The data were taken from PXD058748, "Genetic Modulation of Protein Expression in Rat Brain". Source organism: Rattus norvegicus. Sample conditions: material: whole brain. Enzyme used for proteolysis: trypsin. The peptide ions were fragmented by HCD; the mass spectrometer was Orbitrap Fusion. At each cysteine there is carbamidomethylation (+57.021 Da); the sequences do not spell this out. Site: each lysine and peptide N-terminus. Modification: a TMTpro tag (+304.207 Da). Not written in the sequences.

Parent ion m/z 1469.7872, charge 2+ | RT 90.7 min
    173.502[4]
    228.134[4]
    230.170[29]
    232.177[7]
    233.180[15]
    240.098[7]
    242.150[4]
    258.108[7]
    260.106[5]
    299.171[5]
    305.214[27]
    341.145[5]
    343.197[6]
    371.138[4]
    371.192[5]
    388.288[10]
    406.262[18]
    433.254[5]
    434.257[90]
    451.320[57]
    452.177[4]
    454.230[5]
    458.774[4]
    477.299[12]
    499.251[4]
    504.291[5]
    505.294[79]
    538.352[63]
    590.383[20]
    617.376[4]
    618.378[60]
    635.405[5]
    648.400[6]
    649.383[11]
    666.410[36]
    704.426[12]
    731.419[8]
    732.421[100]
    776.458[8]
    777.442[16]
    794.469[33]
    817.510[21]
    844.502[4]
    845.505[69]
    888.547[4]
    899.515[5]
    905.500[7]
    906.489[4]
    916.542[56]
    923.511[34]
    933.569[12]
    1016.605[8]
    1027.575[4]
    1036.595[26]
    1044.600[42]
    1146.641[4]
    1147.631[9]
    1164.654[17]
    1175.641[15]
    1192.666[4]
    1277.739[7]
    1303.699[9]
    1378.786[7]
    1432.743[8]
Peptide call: EALNLAQMQEQTLQLEQQSK
Certainty: very strong
Alternative assignments: nothing close
PTMs: only the fixed ones; Monoisotopic mass: 2937.5727 Da; Mass error: -4.4 ppm; Intensity explained: 89%; Source protein: ATPase family AAA domain-containing protein 3A (Atad3a, Q3KRE0); Taxon: Rattus norvegicus; Observed mass: 2937.560 Da; Order not fixed by the main ion series: none
Ion assignments:
228.134,internal LN
240.098,internal QE-H2O
242.150,internal LQ
258.108,internal QE
260.106,internal QM
299.171,internal ALN
305.214,whole tag
343.197,internal QTL
371.192,internal QLE
406.262,a1
434.257,b1
451.320,y1
477.299,a2
499.251,internal QLEQ
505.294,b2
538.352,y2
590.383,a3
618.378,b3
648.400,y3-H2O
649.383,y3-NH3
666.410,y3
704.426,a4
732.421,b4
776.458,y4-H2O
777.442,y4-NH3
794.469,y4
817.510,a5
845.505,b5
888.547,a6
899.515,b6-NH3
905.500,y5-H2O
906.489,y5-NH3
916.542,b6
923.511,y5
1016.605,a7
1027.575,b7-NH3
1036.595,y6
1044.600,b7
1146.641,y7-H2O
1147.631,y7-NH3
1164.654,y7
1175.641,b8
1277.739,y8
1303.699,b9
1378.786,y9
1432.743,b10